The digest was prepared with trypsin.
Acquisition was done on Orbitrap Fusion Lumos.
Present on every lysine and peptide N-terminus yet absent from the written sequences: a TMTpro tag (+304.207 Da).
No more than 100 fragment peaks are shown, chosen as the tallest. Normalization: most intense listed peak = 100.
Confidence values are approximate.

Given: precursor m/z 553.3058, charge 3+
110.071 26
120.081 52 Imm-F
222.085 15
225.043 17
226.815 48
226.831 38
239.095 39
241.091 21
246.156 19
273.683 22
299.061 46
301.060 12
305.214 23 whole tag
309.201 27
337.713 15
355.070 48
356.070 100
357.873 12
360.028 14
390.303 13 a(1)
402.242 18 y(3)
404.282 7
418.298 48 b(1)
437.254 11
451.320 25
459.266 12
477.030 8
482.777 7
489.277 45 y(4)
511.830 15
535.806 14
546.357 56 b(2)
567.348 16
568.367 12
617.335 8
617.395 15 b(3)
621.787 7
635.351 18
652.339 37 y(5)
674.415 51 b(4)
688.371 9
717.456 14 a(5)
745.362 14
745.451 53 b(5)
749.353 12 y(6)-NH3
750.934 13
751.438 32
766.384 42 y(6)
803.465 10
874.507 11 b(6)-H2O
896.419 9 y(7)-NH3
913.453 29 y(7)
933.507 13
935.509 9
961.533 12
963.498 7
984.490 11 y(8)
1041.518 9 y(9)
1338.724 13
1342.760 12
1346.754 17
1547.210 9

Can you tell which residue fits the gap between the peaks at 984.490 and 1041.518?
Measured gap 57.028 versus residue mass 57.021: a match to glycine (G).

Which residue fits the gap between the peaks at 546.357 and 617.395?
For a gap of 71.038, the match is alanine (A), with residue mass 71.037.

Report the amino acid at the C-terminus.
Arginine (R)

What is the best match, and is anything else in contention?
LQAGAFNYSLNR
Match confidence: firm, 99%
Alternatives: n/a

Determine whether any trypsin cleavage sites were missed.
No missed sites.

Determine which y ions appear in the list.
y3, y4, y5, y6, y7, y8 and y9.